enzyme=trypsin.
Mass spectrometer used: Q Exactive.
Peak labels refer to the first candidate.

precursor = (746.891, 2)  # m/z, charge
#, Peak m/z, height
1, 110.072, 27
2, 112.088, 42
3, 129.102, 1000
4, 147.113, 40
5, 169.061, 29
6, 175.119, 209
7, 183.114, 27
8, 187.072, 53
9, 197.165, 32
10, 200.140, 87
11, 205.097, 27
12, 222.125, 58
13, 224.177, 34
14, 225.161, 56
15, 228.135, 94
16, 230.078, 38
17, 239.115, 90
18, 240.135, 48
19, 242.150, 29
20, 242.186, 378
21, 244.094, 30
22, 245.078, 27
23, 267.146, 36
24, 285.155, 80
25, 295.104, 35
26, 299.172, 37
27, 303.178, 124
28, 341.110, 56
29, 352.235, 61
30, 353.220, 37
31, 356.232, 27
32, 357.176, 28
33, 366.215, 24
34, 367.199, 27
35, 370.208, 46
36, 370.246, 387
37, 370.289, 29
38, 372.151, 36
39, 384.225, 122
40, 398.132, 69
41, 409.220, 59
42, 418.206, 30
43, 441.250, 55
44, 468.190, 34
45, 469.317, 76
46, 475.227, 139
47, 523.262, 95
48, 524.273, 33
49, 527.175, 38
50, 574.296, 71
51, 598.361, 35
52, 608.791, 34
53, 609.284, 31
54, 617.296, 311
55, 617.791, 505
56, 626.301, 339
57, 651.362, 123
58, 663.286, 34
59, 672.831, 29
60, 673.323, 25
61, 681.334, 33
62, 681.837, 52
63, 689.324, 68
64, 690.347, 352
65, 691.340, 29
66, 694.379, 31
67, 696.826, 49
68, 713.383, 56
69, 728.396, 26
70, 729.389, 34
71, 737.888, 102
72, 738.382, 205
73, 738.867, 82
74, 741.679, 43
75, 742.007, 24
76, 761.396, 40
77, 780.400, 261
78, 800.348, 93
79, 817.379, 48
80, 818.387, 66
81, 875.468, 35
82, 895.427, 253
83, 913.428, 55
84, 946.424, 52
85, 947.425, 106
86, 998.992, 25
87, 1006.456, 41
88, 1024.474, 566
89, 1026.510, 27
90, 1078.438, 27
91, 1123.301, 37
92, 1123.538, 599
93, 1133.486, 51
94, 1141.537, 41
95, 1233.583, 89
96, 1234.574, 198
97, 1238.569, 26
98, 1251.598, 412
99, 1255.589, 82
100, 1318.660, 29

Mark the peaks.
| m/z | ion |
|---|---|
| 175.119 | y1 +R |
| 409.220 | y3 +SF |
| 523.262 | y4 +N |
| 651.362 | y5 +K |
| 780.400 | y6 +E |
| 895.427 | y7 +D |
| 1024.474 | y8 +E |
| 1123.538 | y9 +V |
| 1251.598 | y10 +Q |
| 626.301 | y10^2+ |
| 690.347 | y11^2+ +K |
| 242.186 | b2 +LK |
| 370.246 | b3 +Q |
| 469.317 | b4 +V |
| 598.361 | b5 +E |
| 713.383 | b6 +D |
| 1318.660 | b11 |
| 1006.456 | y8-H2O |
| 1233.583 | y10-H2O |
| 1234.574 | y10-NH3 |
| 617.296 | y10-H2O^2+ |
| 617.791 | y10-NH3^2+ |
| 681.837 | y11-NH3^2+ |
| 224.177 | b2-H2O |
| 225.161 | b2-NH3 |
| 352.235 | b3-H2O |
| 353.220 | b3-NH3 |
| 737.888 | parent-H2O^2+ |
| 738.382 | parent-NH3^2+ |
| 200.140 | int. QV-CO |
| 228.135 | int. QV |
| 245.078 | int. ED |
| 356.232 | int. KQV |
| 357.176 | int. QVE |
| 112.088 | imm. R-NH3 |

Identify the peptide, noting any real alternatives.
LKQVEDEKNSFR [0.99]
Probable co-eluting peptide: EGGDGEEQDVGDAGR [z=2] - b2 187.072, b3 244.094, y3 303.178, y4 418.206, y5 475.227, y6 574.296, y7 689.324, y8 817.379, y9 946.424